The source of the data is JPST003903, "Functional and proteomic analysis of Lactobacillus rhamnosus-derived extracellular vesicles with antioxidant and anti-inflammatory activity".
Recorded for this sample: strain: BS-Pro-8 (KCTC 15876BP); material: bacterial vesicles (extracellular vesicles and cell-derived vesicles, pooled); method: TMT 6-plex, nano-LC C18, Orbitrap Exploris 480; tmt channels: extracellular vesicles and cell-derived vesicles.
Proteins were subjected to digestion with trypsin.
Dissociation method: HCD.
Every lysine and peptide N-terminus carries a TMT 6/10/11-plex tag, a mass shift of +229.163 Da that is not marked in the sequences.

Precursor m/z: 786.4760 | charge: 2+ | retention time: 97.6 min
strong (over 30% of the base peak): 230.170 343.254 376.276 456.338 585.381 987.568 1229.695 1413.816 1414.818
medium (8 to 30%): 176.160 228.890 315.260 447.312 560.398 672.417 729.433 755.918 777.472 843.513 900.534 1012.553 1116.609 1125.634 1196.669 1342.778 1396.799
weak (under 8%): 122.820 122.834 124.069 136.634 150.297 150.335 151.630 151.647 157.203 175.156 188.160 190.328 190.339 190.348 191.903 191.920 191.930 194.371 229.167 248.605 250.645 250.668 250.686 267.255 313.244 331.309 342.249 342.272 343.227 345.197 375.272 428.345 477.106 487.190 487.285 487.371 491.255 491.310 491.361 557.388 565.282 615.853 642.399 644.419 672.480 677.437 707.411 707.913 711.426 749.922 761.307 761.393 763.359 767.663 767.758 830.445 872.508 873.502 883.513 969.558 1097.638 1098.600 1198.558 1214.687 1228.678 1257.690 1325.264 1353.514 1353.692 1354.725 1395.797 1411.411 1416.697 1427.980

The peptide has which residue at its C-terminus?
Lysine, i.e. K.

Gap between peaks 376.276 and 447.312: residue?
The spacing of 71.036 matches alanine (A), whose residue mass is 71.037.

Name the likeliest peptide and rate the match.
1. IIESGGPELAK (confidence 99%)

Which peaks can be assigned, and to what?
230.170 whole tag, 343.254 b1, 376.276 y1, 1229.695 y10, 585.381 b3, 987.568 y8, 456.338 b2, 315.260 a1, 1116.609 y9, 447.312 y2, 900.534 y7, 560.398 y3, 1012.553 b8, 777.472 prec-H2O^2+, 1196.669 b10, 1125.634 b9, 672.417 b4, 843.513 y6, 729.433 b5, 428.345 a2, 557.388 a3, 1098.600 y9-H2O, 644.419 a4, 969.558 y8-H2O, 883.513 b7, 711.426 b5-H2O, 1097.638 a9

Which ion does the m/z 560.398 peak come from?
The peak at m/z 560.398 is assigned to y3, which represents the last 3 residues (LAK), charge 1+.

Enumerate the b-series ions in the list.
b1, b2, b3, b4, b5, b7, b8, b9 and b10.

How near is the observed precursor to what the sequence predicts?
The computed m/z is 786.4741; the error is therefore +2.4 ppm.

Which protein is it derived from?
ABC transporter ATP-binding protein (sufC, A0A0D6U823), residues 228 to 238.